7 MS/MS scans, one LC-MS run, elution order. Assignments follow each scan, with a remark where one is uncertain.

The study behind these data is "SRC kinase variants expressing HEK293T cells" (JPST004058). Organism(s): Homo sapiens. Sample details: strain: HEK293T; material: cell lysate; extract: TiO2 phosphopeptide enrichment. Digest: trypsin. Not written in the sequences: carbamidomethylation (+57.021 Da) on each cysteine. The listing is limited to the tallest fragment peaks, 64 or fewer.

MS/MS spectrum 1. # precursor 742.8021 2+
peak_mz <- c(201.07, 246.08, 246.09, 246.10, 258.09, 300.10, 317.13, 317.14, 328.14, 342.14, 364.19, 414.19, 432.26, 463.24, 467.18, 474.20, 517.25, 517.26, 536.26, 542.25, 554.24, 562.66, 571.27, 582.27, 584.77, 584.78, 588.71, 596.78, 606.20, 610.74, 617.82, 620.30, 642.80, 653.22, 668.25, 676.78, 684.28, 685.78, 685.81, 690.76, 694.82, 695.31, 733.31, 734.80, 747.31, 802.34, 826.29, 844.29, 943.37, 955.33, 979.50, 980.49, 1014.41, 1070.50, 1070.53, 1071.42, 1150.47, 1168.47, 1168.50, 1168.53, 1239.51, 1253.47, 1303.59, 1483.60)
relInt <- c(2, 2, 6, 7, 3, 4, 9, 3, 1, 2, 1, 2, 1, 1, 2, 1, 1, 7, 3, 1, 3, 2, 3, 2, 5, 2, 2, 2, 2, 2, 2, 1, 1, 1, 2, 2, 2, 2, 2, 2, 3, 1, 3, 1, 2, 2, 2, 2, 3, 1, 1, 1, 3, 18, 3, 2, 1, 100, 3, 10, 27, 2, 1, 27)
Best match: NMAPGAVCS[+79.9663]PGESK - 98%
Modified residues: phosphorylation on S9
Calculated mass: 1483.5837 Da
Species: Homo sapiens
Neutral mass: 1483.590 Da
Residues whose order the peaks leave open: C8-S9, P10-K14
Fragment annotation:
517.26 → y5
844.29 → y7
943.37 → y8
1014.41 → y9
1071.42 → y10
1168.47 → y11
1239.51 → y12
685.78 → y13^2
246.09 → b2
317.13 → b3
414.19 → b4
542.25 → b6
826.29 → y7-18
1070.50 → y11-98
1150.47 → y11-18
571.27 → y12-98^2
676.78 → y13-18^2
300.10 → b3-17

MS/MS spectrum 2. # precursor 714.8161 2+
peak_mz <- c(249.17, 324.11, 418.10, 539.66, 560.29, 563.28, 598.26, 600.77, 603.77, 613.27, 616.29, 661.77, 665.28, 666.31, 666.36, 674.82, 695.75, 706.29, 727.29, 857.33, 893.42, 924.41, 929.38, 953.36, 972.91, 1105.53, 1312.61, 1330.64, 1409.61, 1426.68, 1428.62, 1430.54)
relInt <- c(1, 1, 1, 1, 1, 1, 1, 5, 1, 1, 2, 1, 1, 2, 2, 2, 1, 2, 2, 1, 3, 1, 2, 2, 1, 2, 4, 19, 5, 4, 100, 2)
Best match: RS[+79.9663]PGLCSDSLEK - 60% / other - 40%
Neutral mass: 1427.618 Da
Fragment annotation:
1105.53 → y10
324.11 → b2
953.36 → b8
706.29 → prec-17^2
1428.62 → prec

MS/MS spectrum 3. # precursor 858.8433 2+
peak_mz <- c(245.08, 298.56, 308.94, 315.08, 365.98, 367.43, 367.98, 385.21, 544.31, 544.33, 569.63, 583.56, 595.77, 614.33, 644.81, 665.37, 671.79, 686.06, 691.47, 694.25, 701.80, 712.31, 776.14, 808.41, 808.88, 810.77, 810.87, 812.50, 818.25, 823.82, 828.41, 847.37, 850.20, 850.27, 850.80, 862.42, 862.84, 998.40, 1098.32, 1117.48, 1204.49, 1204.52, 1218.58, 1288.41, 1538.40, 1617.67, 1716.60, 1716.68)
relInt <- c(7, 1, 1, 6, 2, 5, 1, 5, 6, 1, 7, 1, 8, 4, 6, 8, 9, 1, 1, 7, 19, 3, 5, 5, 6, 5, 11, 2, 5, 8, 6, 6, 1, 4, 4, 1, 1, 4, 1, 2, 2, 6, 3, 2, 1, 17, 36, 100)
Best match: AY[+79.9663]PTSVCFS[+79.9663]PDGKK - 90%
Modified residues: phosphorylation on Y2 and phosphorylation on S9
Calculated mass: 1715.6667 Da
Species: Homo sapiens
Neutral mass: 1715.672 Da
Residues whose order the peaks leave open: A1-Y2, P3-T4, V6-S9, P10-K14
Fragment annotation:
544.31 → y5
1117.48 → y9
1204.49 → y10
701.80 → y12^2
315.08 → b2
1716.68 → prec

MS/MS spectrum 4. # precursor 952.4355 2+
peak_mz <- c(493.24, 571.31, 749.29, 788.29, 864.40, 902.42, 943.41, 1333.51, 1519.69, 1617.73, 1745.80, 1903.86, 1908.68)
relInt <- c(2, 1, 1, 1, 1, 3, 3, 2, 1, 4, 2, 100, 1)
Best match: TGQPMINLY[+79.9663]TDRETGK - 40% / TGQPMINLYTDRET[+79.9663]GK - 10% / TGQPMINLYT[+79.9663]DRETGK - 10% / other - 40%
Neutral mass: 1902.856 Da
Fragment annotation (top candidate):
1617.73 → y13
1745.80 → y14
864.40 → y14-18^2
1903.86 → prec

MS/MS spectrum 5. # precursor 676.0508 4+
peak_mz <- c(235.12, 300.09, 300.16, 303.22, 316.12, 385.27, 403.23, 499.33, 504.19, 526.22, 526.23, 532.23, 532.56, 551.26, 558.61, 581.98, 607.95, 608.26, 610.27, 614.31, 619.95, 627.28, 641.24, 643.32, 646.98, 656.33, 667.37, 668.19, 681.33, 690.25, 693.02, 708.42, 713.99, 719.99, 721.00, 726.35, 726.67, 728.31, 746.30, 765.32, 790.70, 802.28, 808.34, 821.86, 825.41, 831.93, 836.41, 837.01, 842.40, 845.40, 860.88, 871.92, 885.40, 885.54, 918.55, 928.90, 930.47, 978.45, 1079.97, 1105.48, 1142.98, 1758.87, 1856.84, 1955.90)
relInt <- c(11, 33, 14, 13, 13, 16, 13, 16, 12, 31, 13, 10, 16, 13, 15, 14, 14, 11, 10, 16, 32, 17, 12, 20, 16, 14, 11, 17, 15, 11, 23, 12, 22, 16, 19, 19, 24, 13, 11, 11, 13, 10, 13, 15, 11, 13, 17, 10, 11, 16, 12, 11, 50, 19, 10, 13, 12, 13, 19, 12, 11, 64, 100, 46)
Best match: EDALDDSVSSSSVHAS[+79.9663]PLASS[+79.9663]PVRK - 50% / EDALDDSVSSSSVHASPLAS[+79.9663]S[+79.9663]PVRK - 15% / EDALDDSVSSSSVHAS[+79.9663]PLAS[+79.9663]SPVRK - 15% / other - 20%
Neutral mass: 2700.174 Da
Fragment annotation (top candidate):
303.22 → y2
499.33 → y4
885.40 → y16^2
1856.84 → y17
1955.90 → y18
978.45 → y18^2
719.99 → y20^3
316.12 → b3
656.33 → y12-98^2
836.41 → y16-98^2
1758.87 → y17-98
526.22 → b5-18
641.24 → b6-18
300.16 → int. DAL

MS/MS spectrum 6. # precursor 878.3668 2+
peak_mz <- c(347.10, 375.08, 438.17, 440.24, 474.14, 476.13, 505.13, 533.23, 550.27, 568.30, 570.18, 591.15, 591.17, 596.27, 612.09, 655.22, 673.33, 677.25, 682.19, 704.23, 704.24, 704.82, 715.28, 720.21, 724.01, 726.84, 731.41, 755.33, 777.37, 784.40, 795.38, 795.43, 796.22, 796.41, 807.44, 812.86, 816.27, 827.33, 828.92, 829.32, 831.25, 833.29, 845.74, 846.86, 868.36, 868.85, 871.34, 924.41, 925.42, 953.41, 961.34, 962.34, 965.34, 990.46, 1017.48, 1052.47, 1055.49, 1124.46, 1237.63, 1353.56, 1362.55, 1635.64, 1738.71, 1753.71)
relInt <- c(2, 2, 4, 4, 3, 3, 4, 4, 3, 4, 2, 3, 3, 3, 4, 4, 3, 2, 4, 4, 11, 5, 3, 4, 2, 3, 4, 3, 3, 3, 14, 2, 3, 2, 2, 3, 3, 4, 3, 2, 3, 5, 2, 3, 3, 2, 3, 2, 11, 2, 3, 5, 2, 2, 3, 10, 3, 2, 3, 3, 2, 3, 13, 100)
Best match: MY[+79.9663]TDIQEPM[+15.9949]FSAAR - 90%
Modified residues: phosphorylation on Y2 and oxidation on M9
Calculated mass: 1754.7045 Da
Species: Homo sapiens
Neutral mass: 1754.719 Da
Residues whose order the peaks leave open: M1-Y2, P8-R14
Fragment annotation:
795.38 → y7
924.41 → y8
1052.47 → y9
375.08 → b2
476.13 → b3
591.15 → b4
704.24 → b5
961.34 → b7
777.37 → y7-18

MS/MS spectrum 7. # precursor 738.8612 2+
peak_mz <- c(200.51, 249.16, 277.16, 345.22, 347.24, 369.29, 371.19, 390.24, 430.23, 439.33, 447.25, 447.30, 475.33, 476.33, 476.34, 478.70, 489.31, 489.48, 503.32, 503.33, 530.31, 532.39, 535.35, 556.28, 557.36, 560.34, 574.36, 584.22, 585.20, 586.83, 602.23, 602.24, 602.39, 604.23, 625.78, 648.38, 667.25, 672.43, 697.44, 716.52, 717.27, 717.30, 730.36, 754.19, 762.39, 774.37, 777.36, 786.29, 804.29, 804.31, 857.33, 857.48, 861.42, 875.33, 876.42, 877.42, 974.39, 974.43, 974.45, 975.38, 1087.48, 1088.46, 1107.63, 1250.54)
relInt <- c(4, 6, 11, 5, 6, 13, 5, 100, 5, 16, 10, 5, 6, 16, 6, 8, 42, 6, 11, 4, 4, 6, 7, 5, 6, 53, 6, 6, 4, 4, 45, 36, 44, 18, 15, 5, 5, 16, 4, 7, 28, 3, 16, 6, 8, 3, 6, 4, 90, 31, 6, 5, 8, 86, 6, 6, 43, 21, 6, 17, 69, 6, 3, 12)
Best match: ILYIVASDPY[+79.9663]SR - 98%
Modified residues: phosphorylation on Y10
Calculated mass: 1475.7061 Da
Species: Homo sapiens
Neutral mass: 1475.708 Da
Residues whose order the peaks leave open: P9-R12
Fragment annotation:
602.23 → y4
717.27 → y5
804.29 → y6
875.33 → y7
974.39 → y8
1087.48 → y9
1250.54 → y10
625.78 → y10^2
390.24 → b3
503.32 → b4
602.39 → b5
584.22 → y4-18
585.20 → y4-17
786.29 → y6-18
857.33 → y7-18
478.70 → y8-18^2
857.48 → b8-18
475.33 → a4
730.36 → prec-17^2
489.31 → int. LYIV